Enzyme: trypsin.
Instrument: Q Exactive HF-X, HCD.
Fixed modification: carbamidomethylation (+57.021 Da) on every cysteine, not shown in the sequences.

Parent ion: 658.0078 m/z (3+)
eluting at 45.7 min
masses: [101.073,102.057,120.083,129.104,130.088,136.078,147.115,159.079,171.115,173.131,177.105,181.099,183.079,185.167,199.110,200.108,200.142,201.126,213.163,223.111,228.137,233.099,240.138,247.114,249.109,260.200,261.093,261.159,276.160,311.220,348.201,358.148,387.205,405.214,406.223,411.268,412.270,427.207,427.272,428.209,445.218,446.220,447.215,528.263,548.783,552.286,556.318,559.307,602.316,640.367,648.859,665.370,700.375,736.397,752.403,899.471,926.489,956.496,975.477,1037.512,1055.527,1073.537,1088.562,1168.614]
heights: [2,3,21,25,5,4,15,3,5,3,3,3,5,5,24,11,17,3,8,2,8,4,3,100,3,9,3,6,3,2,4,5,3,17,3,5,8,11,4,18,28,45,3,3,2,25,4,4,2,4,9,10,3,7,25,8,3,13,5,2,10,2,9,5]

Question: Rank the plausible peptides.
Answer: AQKVEGSTGGTGFSLFGSNK
Probability correct: 99%
Alternative assignments: none close

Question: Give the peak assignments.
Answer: 101.073 Imm-Q, 102.057 Imm-E, 120.083 Imm-F, 129.104 y1-H2O, 130.088 y1-NH3, 147.115 y1, 183.079 b2-NH3, 200.108 b2, 261.159 y2, 387.205 y4-H2O, 405.214 y4, 427.272 b4, 528.263 b12-H2O(2+), 548.783 y11-H2O(2+), 552.286 y5, 556.318 b5, 665.370 y6, 700.375 b7, 752.403 y7, 899.471 y8, 956.496 y9, 1055.527 b12-H2O, 1073.537 b12